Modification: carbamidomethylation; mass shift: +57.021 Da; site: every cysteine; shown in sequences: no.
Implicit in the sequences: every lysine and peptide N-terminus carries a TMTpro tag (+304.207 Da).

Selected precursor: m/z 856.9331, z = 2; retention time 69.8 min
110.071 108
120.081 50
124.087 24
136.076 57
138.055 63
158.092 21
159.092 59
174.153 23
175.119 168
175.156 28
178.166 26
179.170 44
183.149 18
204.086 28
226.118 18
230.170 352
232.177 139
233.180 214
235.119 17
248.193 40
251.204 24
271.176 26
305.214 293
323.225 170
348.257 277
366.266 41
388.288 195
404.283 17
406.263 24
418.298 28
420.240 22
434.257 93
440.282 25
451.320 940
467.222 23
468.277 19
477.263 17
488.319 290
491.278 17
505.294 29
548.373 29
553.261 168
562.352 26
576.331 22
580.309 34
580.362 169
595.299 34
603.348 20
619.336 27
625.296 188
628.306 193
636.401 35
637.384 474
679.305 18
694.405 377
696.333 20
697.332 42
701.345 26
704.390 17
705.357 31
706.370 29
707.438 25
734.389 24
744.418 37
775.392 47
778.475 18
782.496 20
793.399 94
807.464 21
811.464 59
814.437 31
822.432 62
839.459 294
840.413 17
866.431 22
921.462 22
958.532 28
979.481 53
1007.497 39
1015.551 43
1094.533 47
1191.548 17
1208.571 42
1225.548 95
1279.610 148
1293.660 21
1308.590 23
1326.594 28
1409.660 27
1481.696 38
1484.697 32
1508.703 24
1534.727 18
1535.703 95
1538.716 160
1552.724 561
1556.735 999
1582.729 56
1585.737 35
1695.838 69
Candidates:
  EANSSWMDTVIR [very strong]
Elemental formula: C67[13C]7H118N18[15N]2O24S
Mass error: -0.4 ppm
Cleavages seen: 10 of 11
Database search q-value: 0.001
Source protein: Dihydrolipoyllysine-residue acetyltransferase component of pyruvate dehydrogenase complex, mitochondrial (Dlat, P08461)
Location: 478-489
Observed mass: 1711.852 Da
Specificity: one end was not made by the enzyme
Residues whose order the peaks leave open: V10-I11
Marked peaks: 175.119 (y1), 488.319 (y4), 603.348 (y5), 734.389 (y6), 1007.497 (y8), 1094.533 (y9), 1208.571 (y10), 1279.610 (y11), 434.257 (b1), 505.294 (b2), 619.336 (b3), 706.370 (b4), 793.399 (b5), 979.481 (b6), 1225.548 (b8), 1326.594 (b9), 158.092 (y1-NH3), 271.176 (y2-NH3), 1191.548 (y10-NH3), 775.392 (b5-H2O), 1308.590 (b9-H2O), 406.263 (a1), 159.092 (imm(W)), 305.214 (tag ion)

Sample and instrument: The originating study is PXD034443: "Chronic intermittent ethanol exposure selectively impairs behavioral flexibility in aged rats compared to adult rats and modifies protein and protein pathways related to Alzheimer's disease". The analysed material came from Rattus norvegicus. Enzymatic digestion was performed using trypsin. Note that the instrument was Q Exactive HF.